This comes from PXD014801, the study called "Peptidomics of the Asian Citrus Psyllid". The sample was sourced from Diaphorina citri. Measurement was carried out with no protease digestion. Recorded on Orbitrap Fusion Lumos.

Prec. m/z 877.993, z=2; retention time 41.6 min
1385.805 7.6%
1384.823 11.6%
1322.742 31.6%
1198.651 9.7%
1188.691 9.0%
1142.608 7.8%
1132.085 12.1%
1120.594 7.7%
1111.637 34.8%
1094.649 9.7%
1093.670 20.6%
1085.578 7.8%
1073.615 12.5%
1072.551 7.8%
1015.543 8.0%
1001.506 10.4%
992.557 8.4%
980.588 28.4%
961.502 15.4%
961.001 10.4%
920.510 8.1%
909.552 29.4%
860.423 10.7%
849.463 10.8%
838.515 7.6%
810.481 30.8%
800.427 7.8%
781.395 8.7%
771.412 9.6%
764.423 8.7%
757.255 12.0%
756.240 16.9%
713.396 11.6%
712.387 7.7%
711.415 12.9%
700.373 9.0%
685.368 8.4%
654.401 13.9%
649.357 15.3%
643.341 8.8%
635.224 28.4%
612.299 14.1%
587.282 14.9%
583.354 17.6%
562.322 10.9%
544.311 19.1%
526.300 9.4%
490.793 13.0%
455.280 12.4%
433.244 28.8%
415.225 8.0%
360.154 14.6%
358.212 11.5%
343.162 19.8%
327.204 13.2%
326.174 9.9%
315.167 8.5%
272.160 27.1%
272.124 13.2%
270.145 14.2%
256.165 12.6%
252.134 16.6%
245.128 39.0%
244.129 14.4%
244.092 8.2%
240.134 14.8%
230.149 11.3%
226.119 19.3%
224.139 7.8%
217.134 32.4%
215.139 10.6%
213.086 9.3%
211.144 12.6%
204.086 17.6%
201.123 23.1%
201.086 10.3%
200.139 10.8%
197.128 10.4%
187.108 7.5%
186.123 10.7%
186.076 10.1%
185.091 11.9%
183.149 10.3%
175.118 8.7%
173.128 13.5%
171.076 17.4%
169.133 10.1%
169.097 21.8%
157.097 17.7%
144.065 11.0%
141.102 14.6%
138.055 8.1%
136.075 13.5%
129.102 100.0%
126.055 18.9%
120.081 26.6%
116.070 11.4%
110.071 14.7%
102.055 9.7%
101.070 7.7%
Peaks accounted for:
imm. Q 101.070
imm. F 120.081
b3+ 256.165
b4+ 327.204
y4+ 433.244
b10++ 455.280
b11++ 490.793
b7+ 583.354
b8+ 711.415
b9+ 810.481
b10+ 909.552
b11+ 980.588
b12+ 1093.670
b14+ 1322.742
Best hit: AAIAKGAQVVAINDPFIG - 99%
Modifications: none; Formula: C80H131N21O23; Theoretical neutral mass: 1753.9727 Da; Explained intensity: 19%; Cleavages seen: 9 of 17; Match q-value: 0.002; Taxon: Diaphorina citri; Order not shown by the fragments: A1-I3, K5-A7, N13-D14, P15-G18